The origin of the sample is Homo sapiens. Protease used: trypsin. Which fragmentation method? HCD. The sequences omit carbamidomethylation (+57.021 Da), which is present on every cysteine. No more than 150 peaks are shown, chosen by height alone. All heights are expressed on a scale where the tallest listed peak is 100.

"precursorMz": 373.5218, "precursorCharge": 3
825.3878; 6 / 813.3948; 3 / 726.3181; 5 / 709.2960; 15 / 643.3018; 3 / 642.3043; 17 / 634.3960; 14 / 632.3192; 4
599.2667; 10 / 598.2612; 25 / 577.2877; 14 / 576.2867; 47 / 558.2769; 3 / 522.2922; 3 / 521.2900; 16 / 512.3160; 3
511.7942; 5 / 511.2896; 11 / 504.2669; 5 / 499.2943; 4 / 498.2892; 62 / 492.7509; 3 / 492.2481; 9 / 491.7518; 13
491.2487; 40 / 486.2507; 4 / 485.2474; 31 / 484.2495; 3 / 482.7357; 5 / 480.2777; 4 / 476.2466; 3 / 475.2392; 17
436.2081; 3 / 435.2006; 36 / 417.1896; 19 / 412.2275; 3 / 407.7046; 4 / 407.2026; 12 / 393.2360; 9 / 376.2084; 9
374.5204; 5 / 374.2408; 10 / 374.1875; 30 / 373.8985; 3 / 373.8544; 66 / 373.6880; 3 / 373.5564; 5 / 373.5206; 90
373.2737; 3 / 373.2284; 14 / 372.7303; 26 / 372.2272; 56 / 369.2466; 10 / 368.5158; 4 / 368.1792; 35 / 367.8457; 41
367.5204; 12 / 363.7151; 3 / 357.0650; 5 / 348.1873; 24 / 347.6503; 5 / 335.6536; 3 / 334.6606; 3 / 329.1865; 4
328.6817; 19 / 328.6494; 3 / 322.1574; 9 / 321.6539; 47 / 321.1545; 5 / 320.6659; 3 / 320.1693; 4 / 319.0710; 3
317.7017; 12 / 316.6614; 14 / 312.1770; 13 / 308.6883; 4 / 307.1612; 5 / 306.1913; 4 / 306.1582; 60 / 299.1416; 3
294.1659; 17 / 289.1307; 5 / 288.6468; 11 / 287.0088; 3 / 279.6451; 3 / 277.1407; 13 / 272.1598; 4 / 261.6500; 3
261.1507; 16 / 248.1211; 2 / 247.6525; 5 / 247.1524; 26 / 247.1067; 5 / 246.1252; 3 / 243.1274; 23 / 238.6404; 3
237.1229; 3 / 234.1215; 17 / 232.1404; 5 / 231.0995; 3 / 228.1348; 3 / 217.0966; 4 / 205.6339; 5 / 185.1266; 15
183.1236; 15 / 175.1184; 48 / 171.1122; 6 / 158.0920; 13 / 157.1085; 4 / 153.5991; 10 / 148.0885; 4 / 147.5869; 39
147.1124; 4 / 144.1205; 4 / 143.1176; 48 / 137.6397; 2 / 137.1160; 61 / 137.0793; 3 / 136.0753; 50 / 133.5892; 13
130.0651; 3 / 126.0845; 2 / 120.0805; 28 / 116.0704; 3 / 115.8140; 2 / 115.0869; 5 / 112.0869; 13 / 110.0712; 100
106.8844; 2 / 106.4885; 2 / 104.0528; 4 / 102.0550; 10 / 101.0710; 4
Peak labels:
H immonium	110.07
precursor+++	373.52
precursor+++ M+1	373.85
y2+	306.16
Y immonium	136.08
y1+	175.12
precursor-NH3+++	367.85
y7++	491.25
b2++	147.59
y3+	435.20
precursor-NH3+++ M+1	368.18
precursor+++ M+2	374.19
y4+	598.26
y3-H2O+	417.19
b2+	294.17
b4++	261.15
b4+	521.29
y5-NH3+	709.30
y1-NH3+	158.09
R-NH3 immonium	112.09
y7++ M+1	491.75
b2-NH3+	277.14
b6++	407.20
precursor-H2O+++	367.52
y4+ M+1	599.27
E immonium	102.06
b3-NH3+	376.21
b3+	393.24
y6+	825.39
precursor+++ M+3	374.52
y5+	726.32
y7-NH3++	482.74
b4-NH3+	504.27
y2+ M+1	307.16
y2-NH3+	289.13
Q immonium	101.07
y1-H2O+	157.11
b6++ M+1	407.70
M immonium	104.05
precursor-NH3+++ M+2	368.52
b2++ M+1	148.09
b4++ M+1	261.65
b4+ M+1	522.29
b6+	813.39
y3+ M+1	436.21
Y immonium M+1	137.08
int(VQ)	228.13
Suggested sequence: HRVQYEMR, probability 99%
Modifications: none
Chemical formula: C47H75N17O13S
Precursor error: -1.4 ppm
Explained intensity: 50%
Species: Homo sapiens
Neutral mass: 1117.544 Da